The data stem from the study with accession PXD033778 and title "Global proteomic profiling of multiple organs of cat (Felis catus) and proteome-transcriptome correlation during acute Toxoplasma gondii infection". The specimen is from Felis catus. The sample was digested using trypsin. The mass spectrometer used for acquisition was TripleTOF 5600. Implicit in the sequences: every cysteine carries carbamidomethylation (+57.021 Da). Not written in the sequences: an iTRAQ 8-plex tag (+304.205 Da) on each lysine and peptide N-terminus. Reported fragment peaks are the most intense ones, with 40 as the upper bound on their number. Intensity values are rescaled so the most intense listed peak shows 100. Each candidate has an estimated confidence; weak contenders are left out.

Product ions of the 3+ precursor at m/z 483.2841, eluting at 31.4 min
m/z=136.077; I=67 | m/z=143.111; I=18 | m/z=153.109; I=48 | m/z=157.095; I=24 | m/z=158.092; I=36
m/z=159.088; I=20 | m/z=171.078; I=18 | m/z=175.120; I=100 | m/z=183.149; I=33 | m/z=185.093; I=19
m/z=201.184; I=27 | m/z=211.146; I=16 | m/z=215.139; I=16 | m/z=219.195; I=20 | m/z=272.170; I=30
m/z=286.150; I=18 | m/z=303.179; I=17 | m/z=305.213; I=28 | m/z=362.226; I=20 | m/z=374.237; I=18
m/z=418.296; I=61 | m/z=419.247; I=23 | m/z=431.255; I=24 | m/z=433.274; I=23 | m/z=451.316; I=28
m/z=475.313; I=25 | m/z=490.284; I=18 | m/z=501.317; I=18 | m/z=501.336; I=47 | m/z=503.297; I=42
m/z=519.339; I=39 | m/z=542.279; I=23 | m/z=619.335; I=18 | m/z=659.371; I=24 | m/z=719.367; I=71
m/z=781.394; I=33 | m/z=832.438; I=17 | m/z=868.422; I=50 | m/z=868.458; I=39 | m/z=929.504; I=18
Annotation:
| m/z | ion |
|---|---|
| 175.120 | y1 +R |
| 303.179 | y2 +Q |
| 503.297 | y4 +IS |
| 719.367 | y6 +SE |
| 832.438 | y7 +L |
| 929.504 | y8 +P |
| 418.296 | b1 +L |
| 519.339 | b2 +T |
| 158.092 | y1-NH3 |
| 286.150 | y2-NH3 |
| 501.336 | b2-H2O |
| 305.213 | whole tag |
Proposed peptides:
1. LTPLSEISQR, 99%
Intensity explained: 40%
Cleavages seen: 7 of 9
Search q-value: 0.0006
From protein: Dedicator of cytokinesis 9 (DOCK9, A0ABI7YW90)
Protein positions: 1847-1856
Species: Felis catus
Precursor neutral mass: 1446.830 Da
Residues whose order the peaks leave open: S5-E6, I7-S8